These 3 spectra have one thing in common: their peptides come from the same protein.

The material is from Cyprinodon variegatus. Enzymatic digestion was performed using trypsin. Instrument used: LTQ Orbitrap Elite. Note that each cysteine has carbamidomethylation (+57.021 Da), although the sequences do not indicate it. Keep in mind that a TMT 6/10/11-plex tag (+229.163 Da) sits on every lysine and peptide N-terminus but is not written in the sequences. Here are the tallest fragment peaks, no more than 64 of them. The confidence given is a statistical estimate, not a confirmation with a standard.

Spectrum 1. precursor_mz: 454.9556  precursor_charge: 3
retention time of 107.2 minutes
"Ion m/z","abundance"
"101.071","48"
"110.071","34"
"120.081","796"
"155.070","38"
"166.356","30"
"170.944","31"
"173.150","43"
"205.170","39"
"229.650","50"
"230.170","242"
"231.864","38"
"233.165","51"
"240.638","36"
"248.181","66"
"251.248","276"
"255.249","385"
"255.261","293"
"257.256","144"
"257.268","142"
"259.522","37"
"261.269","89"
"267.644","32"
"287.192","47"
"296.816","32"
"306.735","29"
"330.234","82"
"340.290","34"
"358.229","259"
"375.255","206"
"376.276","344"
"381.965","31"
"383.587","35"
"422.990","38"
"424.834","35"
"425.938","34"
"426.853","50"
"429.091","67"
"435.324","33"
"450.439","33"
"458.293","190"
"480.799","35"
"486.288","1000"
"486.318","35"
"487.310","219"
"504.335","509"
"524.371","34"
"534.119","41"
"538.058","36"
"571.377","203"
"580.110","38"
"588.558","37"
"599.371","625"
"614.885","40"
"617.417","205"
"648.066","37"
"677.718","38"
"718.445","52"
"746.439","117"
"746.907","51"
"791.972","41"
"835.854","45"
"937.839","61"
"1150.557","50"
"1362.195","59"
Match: GAQLFIQK
Conf.: very high, 99%
Peak identities:
m/z 376.276: y1
m/z 504.335: y2
m/z 617.417: y3
m/z 287.192: b1
m/z 358.229: b2
m/z 486.288: b3
m/z 599.371: b4
m/z 746.439: b5
m/z 487.310: y2-17
m/z 330.234: a2
m/z 458.293: a3
m/z 571.377: a4
m/z 718.445: a5
m/z 101.071: imm. Q
m/z 120.081: imm. F
m/z 230.170: tag ion

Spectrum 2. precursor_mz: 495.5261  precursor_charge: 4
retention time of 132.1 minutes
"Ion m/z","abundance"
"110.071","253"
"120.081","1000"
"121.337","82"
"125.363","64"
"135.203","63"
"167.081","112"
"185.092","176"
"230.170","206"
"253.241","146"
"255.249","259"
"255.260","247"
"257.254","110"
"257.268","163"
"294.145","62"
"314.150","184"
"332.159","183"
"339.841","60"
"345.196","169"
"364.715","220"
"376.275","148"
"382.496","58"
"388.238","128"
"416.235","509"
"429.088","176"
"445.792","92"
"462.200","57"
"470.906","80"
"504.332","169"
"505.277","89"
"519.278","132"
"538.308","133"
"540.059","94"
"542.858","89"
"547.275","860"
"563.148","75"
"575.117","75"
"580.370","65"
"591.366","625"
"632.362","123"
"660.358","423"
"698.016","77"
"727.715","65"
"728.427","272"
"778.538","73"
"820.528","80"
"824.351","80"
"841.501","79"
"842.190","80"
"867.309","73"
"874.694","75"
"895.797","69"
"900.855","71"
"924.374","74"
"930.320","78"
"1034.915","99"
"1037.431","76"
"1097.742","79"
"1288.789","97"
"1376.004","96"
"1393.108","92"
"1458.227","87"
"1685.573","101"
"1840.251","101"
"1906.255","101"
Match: DAMLFPSFIHSQK
Conf.: very high, 99%
Peak identities:
m/z 376.275: y1
m/z 504.332: y2
m/z 591.366: y3
m/z 728.427: y4
m/z 364.715: y4(2+)
m/z 841.501: y5
m/z 538.308: y7(2+)
m/z 345.196: b1
m/z 416.235: b2
m/z 547.275: b3
m/z 660.358: b4
m/z 388.238: a2
m/z 519.278: a3
m/z 632.362: a4
m/z 167.081: internal-PS-18
m/z 185.092: internal-PS
m/z 314.150: internal-FPS-18
m/z 332.159: internal-FPS
m/z 110.071: imm. H
m/z 120.081: imm. F
m/z 230.170: tag ion

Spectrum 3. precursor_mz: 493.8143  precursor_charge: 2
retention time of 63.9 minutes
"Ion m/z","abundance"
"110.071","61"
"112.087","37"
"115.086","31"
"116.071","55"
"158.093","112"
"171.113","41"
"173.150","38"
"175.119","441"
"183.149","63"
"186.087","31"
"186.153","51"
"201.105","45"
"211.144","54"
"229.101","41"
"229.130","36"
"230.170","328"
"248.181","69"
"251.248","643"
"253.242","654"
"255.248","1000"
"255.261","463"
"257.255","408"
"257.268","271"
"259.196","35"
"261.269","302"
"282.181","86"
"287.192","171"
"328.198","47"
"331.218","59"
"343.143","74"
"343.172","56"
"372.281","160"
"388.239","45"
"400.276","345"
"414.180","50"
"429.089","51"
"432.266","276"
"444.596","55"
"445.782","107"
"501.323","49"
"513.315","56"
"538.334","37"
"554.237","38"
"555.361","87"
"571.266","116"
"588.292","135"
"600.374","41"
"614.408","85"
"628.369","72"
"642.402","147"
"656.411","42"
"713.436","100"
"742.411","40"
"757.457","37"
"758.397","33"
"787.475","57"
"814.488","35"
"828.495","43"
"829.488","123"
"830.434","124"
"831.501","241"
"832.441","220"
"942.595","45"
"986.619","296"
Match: TTPIAVR
Conf.: very high, 98%
Peak identities:
m/z 175.119: y1
m/z 555.361: y5
m/z 656.411: y6
m/z 331.218: b1
m/z 432.266: b2
m/z 642.402: b4
m/z 713.436: b5
m/z 158.093: y1-17
m/z 328.198: y3-17
m/z 538.334: y5-17
m/z 501.323: a3
m/z 614.408: a4
m/z 986.619: parent
m/z 112.087: imm. R-17
m/z 230.170: tag ion

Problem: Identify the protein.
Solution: Catalase (A0A3Q2EEA2).

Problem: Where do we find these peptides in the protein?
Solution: TTPIAVR (106-112), DAMLFPSFIHSQK (157-169), GAQLFIQK (469-476).

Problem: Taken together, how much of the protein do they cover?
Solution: They cover 28 of 527 residues (5%).